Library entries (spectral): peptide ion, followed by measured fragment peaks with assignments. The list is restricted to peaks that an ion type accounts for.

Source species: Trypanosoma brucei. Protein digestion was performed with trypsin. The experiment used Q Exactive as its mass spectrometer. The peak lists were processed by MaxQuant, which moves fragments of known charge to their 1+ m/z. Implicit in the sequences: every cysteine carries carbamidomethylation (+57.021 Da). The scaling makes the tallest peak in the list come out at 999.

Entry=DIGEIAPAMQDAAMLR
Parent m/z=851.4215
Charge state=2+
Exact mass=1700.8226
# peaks
101.071, 105 imm(Q)
102.055, 55 imm(E)
175.120, 172 y1
201.123, 213 a2
229.118, 162 b2
286.139, 109 b3
300.155, 178 internal IGE
415.184, 314 b4
552.273, 66 y10^2
561.316, 107 y5
804.399, 66 y7
935.445, 72 y8
1006.479, 74 y9
1103.535, 999 y10
1174.574, 393 y11
1287.637, 83 y12
Confidence: 99%

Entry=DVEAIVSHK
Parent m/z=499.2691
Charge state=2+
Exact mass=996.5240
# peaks
102.055, 41 imm(E)
110.072, 80 imm(H)
129.102, 148 y1-18
130.086, 45 y1-17
147.113, 67 y1
157.134, 22 internal AI-28
173.092, 20 internal EA-28
185.129, 13 internal AI
187.108, 999 a2
201.087, 34 internal EA
215.103, 245 b2
225.099, 69 internal SH
266.162, 55 y2-18
284.172, 115 y2
296.163, 15 internal EAI-18
306.157, 14 internal VSH-18
314.170, 19 internal EAI
324.166, 18 internal VSH
344.146, 104 b3
353.192, 26 y3-18
371.203, 182 y3
415.183, 65 b4
452.263, 21 y4-18
470.273, 154 y4
583.357, 140 y5
654.395, 228 y6
765.426, 203 y7-18
783.436, 348 y7
Confidence: 99%

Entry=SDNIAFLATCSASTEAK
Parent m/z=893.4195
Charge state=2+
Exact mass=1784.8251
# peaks
120.081, 136 imm(F)
129.103, 101 y1-18
147.113, 42 y1
200.140, 163 y2-18
203.066, 238 b2
218.150, 43 y2
228.134, 120 internal NI
289.116, 73 a3
299.173, 95 internal NIA
317.109, 677 b3
402.200, 319 a4
430.191, 298 b4
448.244, 49 y4
484.202, 125 b5-17
501.231, 221 b5
535.277, 159 y5
606.303, 92 y6
631.269, 84 b6-17
634.302, 36 y12-18^2
693.338, 240 y7
853.373, 213 y8
954.422, 520 y9
1025.462, 999 y10
1138.540, 499 y11
1285.614, 348 y12
1356.634, 545 y13
Confidence: 99%